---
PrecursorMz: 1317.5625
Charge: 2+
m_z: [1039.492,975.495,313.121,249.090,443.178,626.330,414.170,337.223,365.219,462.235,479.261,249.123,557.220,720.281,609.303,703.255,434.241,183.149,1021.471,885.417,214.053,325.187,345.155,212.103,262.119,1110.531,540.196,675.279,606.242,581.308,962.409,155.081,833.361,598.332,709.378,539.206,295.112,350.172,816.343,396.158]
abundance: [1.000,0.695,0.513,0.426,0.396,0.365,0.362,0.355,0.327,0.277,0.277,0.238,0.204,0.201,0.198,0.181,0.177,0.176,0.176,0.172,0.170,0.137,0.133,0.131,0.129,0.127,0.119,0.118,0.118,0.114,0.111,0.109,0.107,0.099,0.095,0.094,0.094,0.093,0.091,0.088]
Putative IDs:
#1 NPTEDYLEGMMNEAPGPINFTM[+15.9949]F [0.99]
Modifications: oxidation on M22; Formula: C115H168N26O39S3; Mass error: -0.7 ppm; Matched intensity: 80%; Protein's organism: Spodoptera frugiperda; Precursor neutral mass: 2633.110 Da; Stretches of unproven order: N1-P2, T3-D5, G9-E13, P15-G16, P17-I18, N19-F20, M22-F23
Peak assignments: 313.121 y_2, 414.170 y_3, 675.279 y_5, 885.417 y_7, 1039.492 y_9, 1110.531 y_10, 212.103 b_2, 557.220 b_5, 720.281 b_6, 833.361 b_7, 962.409 b_8, 249.123 y_2-CH4SO, 295.112 y_2-H2O, 350.172 y_3-CH4SO, 396.158 y_3-H2O, 975.495 y_9-CH4SO, 1021.471 y_9-H2O, 539.206 b_5-H2O, 540.196 b_5-NH3, 703.255 b_6-NH3, 816.343 b_7-NH3, 155.081 int(PG), 249.090 int(TM[+15.9949]), 262.119 int(NF), 325.187 int(PIN), 365.219 int(PGPI), 443.178 int(PTED), 479.261 int(PGPIN), 606.242 int(PTEDY), 626.330 int(PGPINF)

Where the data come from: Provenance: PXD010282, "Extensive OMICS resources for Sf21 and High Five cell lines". The study's record names Spodoptera frugiperda and Trichoplusia ni. Recorded for this sample: strain: Sf21; material: cells; extract: tryptic peptides, high pH reversed-phase prefractionated; method: MaxQuant Andromeda peak list, HCD FTMS. Proteins were proteolysed with trypsin. Note that fragments of known charge are reported as if singly charged.